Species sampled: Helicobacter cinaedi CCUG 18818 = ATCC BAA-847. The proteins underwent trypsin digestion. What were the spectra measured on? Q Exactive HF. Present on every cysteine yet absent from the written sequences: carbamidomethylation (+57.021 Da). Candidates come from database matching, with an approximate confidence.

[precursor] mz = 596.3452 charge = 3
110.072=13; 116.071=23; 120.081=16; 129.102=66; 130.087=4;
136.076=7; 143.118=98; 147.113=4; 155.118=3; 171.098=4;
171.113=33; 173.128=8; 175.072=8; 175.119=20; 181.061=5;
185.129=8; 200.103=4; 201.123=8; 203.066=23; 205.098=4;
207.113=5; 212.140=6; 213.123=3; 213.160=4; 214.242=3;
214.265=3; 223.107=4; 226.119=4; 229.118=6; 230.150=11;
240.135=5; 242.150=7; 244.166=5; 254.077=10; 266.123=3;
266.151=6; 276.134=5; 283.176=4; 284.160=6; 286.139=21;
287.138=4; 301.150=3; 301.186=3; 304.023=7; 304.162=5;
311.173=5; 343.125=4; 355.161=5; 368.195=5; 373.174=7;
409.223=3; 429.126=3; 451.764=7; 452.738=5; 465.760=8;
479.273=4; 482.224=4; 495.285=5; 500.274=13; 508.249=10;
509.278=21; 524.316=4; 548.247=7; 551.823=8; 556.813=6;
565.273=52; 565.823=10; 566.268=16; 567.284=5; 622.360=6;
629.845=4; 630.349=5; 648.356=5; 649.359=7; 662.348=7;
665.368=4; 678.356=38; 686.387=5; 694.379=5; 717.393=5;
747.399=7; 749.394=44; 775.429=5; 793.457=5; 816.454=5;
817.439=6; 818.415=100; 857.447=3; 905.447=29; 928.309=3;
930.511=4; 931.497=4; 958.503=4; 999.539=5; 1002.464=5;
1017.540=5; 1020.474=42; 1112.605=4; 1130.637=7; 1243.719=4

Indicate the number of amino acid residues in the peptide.
16 residues long.

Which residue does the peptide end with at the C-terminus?
That is proline (P).

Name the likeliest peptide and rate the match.
ISTLHQLHSIIQATKP - 99%

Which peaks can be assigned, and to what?
116.071,y1 +P
244.166,y2 +K
201.123,b2 +IS
793.457,b7
930.511,b8 +H
465.760,b8++
1017.540,b9 +S
509.278,b9++
1130.637,b10 +I
565.823,b10++
1243.719,b11 +I
622.360,b11++
686.387,b12++ +Q
284.160,b3-H2O
999.539,b9-H2O
500.274,b9-H2O++
1112.605,b10-H2O
556.813,b10-H2O++
173.128,a2
110.072,imm(H)

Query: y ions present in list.
y1 and y2.

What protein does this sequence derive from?
D,D-heptose 1,7-bisphosphate phosphatase (HCBAA847_0517, A0AAI8MLE0), residues 166 to 181.